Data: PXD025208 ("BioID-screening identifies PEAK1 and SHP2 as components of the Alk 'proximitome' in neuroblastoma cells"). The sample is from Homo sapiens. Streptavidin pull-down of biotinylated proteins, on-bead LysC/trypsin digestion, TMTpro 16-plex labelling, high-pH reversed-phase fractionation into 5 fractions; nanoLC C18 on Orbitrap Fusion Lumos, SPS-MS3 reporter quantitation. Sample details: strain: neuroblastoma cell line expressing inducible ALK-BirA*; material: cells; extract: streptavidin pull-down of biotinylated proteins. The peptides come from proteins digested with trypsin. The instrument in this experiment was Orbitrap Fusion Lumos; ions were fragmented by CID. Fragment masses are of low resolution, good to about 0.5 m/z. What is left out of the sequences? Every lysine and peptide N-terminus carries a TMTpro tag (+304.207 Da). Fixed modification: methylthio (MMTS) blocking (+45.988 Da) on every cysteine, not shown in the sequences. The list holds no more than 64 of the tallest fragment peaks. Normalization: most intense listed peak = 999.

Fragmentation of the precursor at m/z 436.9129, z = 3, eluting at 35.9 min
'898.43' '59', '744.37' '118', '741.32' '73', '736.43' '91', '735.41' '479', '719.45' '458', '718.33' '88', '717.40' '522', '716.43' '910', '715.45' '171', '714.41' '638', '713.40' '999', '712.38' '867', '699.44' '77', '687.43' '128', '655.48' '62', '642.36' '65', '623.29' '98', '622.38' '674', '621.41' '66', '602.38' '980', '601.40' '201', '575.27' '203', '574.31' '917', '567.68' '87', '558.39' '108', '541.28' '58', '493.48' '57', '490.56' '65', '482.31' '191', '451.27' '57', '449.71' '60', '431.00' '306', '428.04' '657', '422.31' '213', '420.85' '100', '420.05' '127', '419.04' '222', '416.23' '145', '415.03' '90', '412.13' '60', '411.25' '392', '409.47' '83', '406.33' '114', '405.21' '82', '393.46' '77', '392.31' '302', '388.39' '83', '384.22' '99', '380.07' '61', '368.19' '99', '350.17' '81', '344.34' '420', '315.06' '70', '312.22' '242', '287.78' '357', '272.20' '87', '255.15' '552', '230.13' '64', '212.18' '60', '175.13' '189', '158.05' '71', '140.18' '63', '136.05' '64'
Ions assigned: imm(Y) (136.05), y1-NH3 (158.05), y1 (175.13), y4++ (287.78), y2 (312.22), y5++ (344.34), b4++ (368.19), b1 (406.33), y3 (411.25), y3 13C (412.13), prec-H2O+++ (431.00), b5++ (449.71), b7++ (567.68), y4 (574.31), y4 13C (575.27), b3 (622.38), b3 13C (623.29), y5 (687.43), b4 (735.41), b4 13C (736.43), b5 (898.43)
Likeliest peptide: TSEIYVHR
Reliability: confident
Next best: -
Molecular formula: C52[13C]7H94N14[15N]2O17 | Theoretical neutral mass: 1307.7158 Da | Intensity explained: 33% | Species: Homo sapiens